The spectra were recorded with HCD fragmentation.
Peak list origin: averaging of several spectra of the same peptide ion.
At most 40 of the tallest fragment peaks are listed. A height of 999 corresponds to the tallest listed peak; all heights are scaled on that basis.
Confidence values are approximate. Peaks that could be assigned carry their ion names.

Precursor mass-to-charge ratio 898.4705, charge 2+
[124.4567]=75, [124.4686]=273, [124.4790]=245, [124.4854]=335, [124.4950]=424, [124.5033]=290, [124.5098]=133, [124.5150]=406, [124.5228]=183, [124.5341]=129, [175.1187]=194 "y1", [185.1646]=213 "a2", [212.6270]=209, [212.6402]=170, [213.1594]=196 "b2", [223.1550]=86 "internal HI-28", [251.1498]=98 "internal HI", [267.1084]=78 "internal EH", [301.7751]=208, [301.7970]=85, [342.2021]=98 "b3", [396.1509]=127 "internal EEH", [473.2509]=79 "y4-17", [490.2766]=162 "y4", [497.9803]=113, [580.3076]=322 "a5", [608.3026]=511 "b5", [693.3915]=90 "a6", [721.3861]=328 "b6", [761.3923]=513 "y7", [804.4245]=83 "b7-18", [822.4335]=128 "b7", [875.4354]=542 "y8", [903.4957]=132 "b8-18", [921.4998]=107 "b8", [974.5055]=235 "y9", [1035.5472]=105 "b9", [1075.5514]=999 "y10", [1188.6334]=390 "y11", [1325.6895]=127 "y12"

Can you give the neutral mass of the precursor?
Result 1794.926 Da; calc: (m/z − 1.00728) × 2.

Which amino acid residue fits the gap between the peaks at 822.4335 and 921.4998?
Measured gap 99.0663 versus residue mass 99.0684: a match to valine (V).

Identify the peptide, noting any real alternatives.
VIEEHITVNPSSPAFR
Reliability: 0.99

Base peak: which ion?
Ion y10 is the peak at m/z 1075.5514: the last 10 residues (TVNPSSPAFR), charge 1+.

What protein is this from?
Ribonuclease toxin YhaV (yhaV, P64594), residues 55 to 70.

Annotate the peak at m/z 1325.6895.
The ion at m/z 1325.6895 is y12, corresponding to the last 12 residues (HITVNPSSPAFR), charge 1+.

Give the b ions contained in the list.
b2, b3, b5, b6, b7, b8 and b9.